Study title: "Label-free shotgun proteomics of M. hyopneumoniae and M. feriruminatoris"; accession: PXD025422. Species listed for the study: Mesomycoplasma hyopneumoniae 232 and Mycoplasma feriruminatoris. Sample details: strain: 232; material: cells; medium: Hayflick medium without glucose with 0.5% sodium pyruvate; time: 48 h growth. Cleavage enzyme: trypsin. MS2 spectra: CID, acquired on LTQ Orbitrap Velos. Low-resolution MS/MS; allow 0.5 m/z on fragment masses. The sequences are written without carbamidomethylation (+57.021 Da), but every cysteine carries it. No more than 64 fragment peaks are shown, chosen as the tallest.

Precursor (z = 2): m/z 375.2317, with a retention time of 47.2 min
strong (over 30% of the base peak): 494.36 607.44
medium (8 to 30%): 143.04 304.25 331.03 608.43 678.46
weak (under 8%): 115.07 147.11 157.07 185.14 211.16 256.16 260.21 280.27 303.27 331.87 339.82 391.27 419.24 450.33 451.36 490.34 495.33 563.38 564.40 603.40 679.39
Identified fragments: 115.07 = a2, 143.04 = b2, 147.11 = y1, 256.16 = b3, 260.21 = y2, 304.25 = y5^2+, 339.82 = y6^2+, 419.24 = b4, 490.34 = b5, 494.36 = y4, 495.33 = y4 isotope, 603.40 = b6, 607.44 = y5, 608.43 = y5 isotope, 678.46 = y6, 679.39 = y6 isotope
Proposed peptide: AAIYALK (0.99)
Calculated monoisotopic mass: 748.4483 Da; Share of listed intensity explained: 85%; Backbone bonds with an ion: 6 of 6; Protein match: Elongation factor Tu (tuf, Q600B6); Taxon: Mesomycoplasma hyopneumoniae